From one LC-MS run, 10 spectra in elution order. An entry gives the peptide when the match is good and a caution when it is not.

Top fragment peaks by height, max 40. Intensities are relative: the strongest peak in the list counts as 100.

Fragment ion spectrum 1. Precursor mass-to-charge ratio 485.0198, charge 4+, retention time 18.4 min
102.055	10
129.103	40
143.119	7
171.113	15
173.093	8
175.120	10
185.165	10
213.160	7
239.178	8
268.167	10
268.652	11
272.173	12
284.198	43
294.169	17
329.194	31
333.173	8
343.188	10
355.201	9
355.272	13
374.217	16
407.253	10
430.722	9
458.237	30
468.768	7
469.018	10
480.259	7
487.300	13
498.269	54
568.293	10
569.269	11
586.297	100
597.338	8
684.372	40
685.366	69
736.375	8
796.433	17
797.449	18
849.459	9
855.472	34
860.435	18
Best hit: RHLEEALKVPEM[+15.9949]IQAR with an M+1 precursor
Est. probability: 95%
Modified residues: oxidation on M12; Formula: C83H142N26O25S
Identified fragments: 860.44 = y7, 294.17 = b2, 796.43 = y7-CH4SO, 374.22 = y3, 487.30 = y4, 268.65 = b4²⁺, 407.25 = b3, 175.12 = y1, 102.06 = imm E, 469.02 = precursor-CH4SO⁴⁺ M+1, 430.72 = y7²⁺, 849.46 = b7, 736.38 = b6, 333.17 = b5²⁺, 480.26 = y8²⁺, 468.77 = precursor-CH4SO⁴⁺

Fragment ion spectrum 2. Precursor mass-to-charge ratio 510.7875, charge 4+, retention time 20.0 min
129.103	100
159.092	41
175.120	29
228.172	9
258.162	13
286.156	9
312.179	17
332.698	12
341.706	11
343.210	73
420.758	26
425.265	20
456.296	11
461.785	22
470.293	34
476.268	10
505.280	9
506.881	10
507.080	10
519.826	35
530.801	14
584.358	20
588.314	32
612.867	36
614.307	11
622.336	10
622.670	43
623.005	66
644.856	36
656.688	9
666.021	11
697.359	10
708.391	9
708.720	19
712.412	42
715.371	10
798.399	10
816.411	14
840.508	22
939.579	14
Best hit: none found

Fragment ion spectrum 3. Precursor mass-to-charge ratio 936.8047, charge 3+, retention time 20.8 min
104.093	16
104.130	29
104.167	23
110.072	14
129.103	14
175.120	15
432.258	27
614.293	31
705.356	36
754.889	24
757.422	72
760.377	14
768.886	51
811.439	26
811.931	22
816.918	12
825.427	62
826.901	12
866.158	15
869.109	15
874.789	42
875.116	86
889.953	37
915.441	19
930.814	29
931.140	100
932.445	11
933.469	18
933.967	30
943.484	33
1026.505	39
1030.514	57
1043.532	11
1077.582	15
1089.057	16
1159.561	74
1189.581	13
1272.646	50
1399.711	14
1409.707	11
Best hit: ADAERAW[+15.9949]VKLNEHLESGEPVEGTVR
Est. probability: 70%
Identified fragments: 931.14 = precursor-NH3³⁺, 875.12 = y23³⁺ M+1, 1159.56 = y11, 757.42 = y7, 825.43 = b14²⁺, 1030.51 = y10, 768.89 = b13²⁺, 1272.65 = y12, 874.79 = y23³⁺, 1026.51 = b18²⁺, 889.95 = b15²⁺, 705.36 = y13²⁺, 943.48 = y9, 614.29 = b6, 933.97 = b16²⁺ M+1, 930.81 = precursor-H2O³⁺, 432.26 = y4, 915.44 = b8, 933.47 = b16²⁺, 1089.06 = y19-H2O²⁺, 175.12 = y1, 1399.71 = b12, 110.07 = imm H, 760.38 = b13-NH3²⁺, 826.90 = y15²⁺, 816.92 = b14-NH3²⁺, 1409.71 = y13, 1043.53 = b9

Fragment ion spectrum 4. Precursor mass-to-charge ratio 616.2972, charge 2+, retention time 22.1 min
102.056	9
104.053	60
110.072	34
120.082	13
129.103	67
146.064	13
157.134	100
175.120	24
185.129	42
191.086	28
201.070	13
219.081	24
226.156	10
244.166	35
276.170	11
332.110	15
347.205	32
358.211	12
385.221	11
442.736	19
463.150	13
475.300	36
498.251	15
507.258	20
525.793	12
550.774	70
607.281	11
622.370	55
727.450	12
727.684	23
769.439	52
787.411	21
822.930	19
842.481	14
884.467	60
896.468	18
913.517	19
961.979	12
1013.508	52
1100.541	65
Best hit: unknown

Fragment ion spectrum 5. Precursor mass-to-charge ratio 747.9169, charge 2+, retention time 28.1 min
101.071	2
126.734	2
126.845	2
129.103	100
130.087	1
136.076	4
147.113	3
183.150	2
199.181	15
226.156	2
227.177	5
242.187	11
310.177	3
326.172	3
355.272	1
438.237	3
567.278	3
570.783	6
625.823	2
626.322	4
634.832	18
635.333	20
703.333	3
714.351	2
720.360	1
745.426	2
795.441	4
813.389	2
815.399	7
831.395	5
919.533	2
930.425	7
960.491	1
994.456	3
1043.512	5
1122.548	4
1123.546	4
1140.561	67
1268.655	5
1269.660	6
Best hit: no peptide assigned

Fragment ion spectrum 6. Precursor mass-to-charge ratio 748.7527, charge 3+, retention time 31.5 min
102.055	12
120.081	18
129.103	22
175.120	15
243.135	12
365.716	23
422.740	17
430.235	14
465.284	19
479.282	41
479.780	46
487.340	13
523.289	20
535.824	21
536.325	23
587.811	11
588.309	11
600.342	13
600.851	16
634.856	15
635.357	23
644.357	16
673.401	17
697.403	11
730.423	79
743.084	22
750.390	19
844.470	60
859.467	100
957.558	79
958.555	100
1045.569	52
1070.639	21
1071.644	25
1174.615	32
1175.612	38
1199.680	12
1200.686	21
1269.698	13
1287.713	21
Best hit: LATR[+14.0157]GPSFLLESVEGGEKLAR
Est. probability: 80%
Identified fragments: 859.47 = y8, 730.42 = y7, 957.56 = b9, 844.47 = b8, 1045.57 = y10, 479.78 = b9²⁺ M+1, 479.28 = b9²⁺, 1175.61 = y11 M+1, 1174.62 = y11, 1071.64 = b10 M+1, 536.33 = b10²⁺ M+1, 635.36 = b12-NH3²⁺, 365.72 = y7²⁺, 743.08 = precursor-NH3³⁺, 1287.71 = y12, 1070.64 = b10, 535.82 = b10²⁺, 523.29 = y10²⁺, 120.08 = imm F, 673.40 = y6, 422.74 = b8²⁺, 644.36 = y12²⁺, 175.12 = y1, 634.86 = b12-H2O²⁺, 430.24 = y8²⁺, 600.34 = b11²⁺, 487.34 = y4, 1269.70 = b12-NH3, 243.14 = int. LE, 102.06 = imm E, 1199.68 = b11, 588.31 = y11²⁺ M+1, 587.81 = y11²⁺, 697.40 = b7

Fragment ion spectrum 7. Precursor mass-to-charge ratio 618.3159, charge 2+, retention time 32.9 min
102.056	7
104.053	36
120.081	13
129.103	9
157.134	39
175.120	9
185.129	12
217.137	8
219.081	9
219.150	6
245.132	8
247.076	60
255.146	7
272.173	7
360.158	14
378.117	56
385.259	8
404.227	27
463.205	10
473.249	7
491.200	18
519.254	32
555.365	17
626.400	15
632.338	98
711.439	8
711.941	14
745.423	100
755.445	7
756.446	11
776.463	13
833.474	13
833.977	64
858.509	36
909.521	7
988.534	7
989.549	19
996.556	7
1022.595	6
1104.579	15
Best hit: none found

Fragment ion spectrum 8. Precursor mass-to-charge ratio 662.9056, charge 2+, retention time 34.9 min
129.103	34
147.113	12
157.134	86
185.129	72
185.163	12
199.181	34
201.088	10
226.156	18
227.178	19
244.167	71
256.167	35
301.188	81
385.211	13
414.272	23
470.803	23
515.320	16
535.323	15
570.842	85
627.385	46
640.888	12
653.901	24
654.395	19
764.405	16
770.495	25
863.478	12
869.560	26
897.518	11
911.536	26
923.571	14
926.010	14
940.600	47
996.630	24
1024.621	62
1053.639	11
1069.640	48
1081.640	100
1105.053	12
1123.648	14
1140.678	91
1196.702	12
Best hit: ALAEAVRVTLGPK
Est. probability: 99%
Modified residues: none; Formula: C59H105N17O17
Identified fragments: 1081.64 = b11, 1140.68 = y11, 157.13 = a2, 570.84 = y11²⁺, 301.19 = y3, 185.13 = b2, 244.17 = y2, 1024.62 = b10, 1069.64 = y10, 940.60 = y9, 627.39 = y12²⁺, 256.17 = b3, 129.10 = y1-H2O, 869.56 = y8, 911.54 = b9, 770.50 = y7, 653.90 = precursor-H2O²⁺, 996.63 = a10, 470.80 = y9²⁺, 414.27 = y4, 654.40 = precursor-NH3²⁺, 226.16 = y2-H2O, 515.32 = y5, 535.32 = y10²⁺, 1123.65 = y11-NH3, 923.57 = y9-NH3, 385.21 = b4, 147.11 = y1, 1053.64 = a11, 201.09 = int. AE

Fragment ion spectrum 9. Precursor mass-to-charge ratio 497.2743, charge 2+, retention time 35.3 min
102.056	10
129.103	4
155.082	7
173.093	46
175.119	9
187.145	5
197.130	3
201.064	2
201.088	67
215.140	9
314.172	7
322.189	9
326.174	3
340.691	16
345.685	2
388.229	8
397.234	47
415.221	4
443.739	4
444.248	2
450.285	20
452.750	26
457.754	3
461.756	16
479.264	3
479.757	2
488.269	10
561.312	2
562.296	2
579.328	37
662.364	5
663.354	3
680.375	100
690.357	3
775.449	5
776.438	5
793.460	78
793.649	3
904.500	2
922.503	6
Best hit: AELTEKFR
Est. probability: 99%
Modified residues: none; Formula: C44H72N12O14
Identified fragments: 680.38 = y5, 793.46 = y6, 201.09 = b2, 397.23 = y6²⁺, 173.09 = a2, 579.33 = y4, 452.75 = y7-H2O²⁺, 450.29 = y3, 340.69 = y5²⁺, 461.76 = y7²⁺, 102.06 = imm E, 488.27 = precursor-H2O²⁺, 175.12 = y1, 322.19 = y2, 215.14 = int. LT, 388.23 = y6-H2O²⁺, 314.17 = b3, 922.50 = y7, 187.15 = int. LT-CO, 662.36 = y5-H2O, 776.44 = y6-NH3, 775.45 = y6-H2O, 415.22 = b4, 197.13 = int. LT-H2O, 663.35 = y5-NH3, 561.31 = y4-H2O, 562.30 = y4-NH3, 904.50 = y7-H2O

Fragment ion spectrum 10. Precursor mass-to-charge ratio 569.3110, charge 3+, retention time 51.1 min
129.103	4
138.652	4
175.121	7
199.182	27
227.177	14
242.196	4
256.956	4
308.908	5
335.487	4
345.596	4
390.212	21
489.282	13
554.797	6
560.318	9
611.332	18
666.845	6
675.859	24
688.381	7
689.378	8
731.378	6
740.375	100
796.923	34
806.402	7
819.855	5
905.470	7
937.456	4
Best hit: ILEELADVLGAAVGASR + a sodium ion in place of a proton (+21.982 Da) (site open)
Est. probability: 90%
Identified fragments: 740.38 = y15²⁺, 796.92 = y16²⁺, 199.18 = a2, 675.86 = y14²⁺, 390.21 = y4, 611.33 = y13²⁺, 227.18 = b2, 489.28 = y5, 560.32 = y6, 905.47 = b8, 688.38 = y8, 806.40 = b7, 175.12 = y1, 731.38 = y15-H2O²⁺, 554.80 = y12²⁺, 666.85 = y14-H2O²⁺

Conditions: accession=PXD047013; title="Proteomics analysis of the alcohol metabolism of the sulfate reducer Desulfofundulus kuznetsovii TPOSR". The biological material was derived from Desulfofundulus sp. TPOSR. The sample: strain: TPOSR (DSM 110707); genome: GCF_011393055.1; material: cells; treatment: lactate (20 mM) as electron donor; time: mid-exponential phase. Proteins were cut into peptides with trypsin. Fragmentation: HCD; instrument: Orbitrap Exploris 480.